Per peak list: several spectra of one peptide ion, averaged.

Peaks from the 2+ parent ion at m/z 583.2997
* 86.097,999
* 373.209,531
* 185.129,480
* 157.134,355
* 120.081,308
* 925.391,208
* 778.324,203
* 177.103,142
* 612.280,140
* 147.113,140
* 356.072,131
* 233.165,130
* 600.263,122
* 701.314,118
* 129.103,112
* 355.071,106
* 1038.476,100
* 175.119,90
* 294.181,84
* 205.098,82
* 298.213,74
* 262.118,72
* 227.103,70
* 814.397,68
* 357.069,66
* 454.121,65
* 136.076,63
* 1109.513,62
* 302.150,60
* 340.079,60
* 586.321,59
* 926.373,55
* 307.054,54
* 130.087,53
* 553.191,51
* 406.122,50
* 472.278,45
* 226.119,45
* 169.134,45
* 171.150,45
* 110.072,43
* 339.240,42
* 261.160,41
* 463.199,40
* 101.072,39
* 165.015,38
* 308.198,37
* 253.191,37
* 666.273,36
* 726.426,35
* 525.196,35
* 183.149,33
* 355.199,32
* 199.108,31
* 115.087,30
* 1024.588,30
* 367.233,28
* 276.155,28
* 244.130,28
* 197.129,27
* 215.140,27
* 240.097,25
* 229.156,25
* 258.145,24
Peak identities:
147.113  y1 +K
276.155  y2 +E
373.209  y3 +P
472.278  y4 +V
586.321  y5 +N
185.129  b2 +IA
298.213  b3 +L
129.103  y1-H2O
130.087  y1-NH3
258.145  y2-H2O
355.199  y3-H2O
157.134  a2
169.134  internal VP-CO
197.129  internal VP
199.108  internal PE-CO
227.103  internal PE
233.165  internal LF-CO
261.160  internal LF
86.097  imm(L/I)
120.081  imm(F)
Possible peptides:
1. IALFC(diox)NVPEK (0.99)
Elemental formula: C52H84N12O16S
Monoisotopic mass: 1164.5849 Da
Bonds covered: 7 of 9
Protein: CTP synthase (pyrG, P0A7E5)
Protein positions: 224-233
Organism: Escherichia coli

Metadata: The biological material was derived from Escherichia coli. Fragmentation type: HCD.